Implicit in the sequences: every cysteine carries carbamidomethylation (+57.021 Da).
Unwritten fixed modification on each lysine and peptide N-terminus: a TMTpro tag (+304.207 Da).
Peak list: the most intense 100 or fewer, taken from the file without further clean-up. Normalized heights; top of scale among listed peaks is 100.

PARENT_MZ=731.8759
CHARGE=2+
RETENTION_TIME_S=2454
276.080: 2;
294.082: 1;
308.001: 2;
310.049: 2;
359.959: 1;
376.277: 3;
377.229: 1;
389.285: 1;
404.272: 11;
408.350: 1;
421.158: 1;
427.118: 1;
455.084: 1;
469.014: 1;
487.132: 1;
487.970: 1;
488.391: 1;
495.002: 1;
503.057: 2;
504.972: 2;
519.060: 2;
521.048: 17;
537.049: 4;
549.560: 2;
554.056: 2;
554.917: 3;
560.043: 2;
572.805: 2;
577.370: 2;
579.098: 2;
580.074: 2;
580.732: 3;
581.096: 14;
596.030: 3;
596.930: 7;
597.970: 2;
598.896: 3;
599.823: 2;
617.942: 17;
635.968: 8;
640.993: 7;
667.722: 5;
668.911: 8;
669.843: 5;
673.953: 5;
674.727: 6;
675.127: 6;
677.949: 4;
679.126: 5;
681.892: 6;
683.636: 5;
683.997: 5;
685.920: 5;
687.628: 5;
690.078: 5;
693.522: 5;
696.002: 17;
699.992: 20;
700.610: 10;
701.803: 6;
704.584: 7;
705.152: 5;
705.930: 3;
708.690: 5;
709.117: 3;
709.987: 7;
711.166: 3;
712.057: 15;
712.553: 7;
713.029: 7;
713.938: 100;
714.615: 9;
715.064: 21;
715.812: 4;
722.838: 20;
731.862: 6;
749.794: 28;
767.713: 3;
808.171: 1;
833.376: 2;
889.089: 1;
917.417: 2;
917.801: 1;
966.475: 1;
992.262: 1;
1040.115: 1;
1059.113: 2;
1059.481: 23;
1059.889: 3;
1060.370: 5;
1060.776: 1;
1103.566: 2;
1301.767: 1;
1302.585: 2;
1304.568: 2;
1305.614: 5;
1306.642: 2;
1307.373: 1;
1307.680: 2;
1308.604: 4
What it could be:
* VPESAEGEQGR | 90%
Mods: only the fixed ones; Elemental formula: C54[13C]7H100N16[15N]2O23; Calculated mass: 1461.7384 Da; Mass error: -0.8 ppm; Share of listed intensity explained: 7%; Backbone bonds with an ion: 3 of 10; From protein: RecB family exonuclease (KY5_1455, A0A291Q4P4); Location: 279-289; Residues the ladder does not order: P2-E3, S4-E8, Q9-R11
Assignments: 376.28 a1, 404.27 b1, 833.38 y8, 1059.48 y10, 1103.57 b8

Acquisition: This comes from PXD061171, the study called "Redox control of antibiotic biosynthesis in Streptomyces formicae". The sample was sourced from Streptomyces formicae. Recorded for this sample: material: whole-cell biomass; medium: SFM agar; time: 5 days growth. Cleaved with trypsin. Spectra were recorded on Orbitrap Eclipse using CID fragmentation.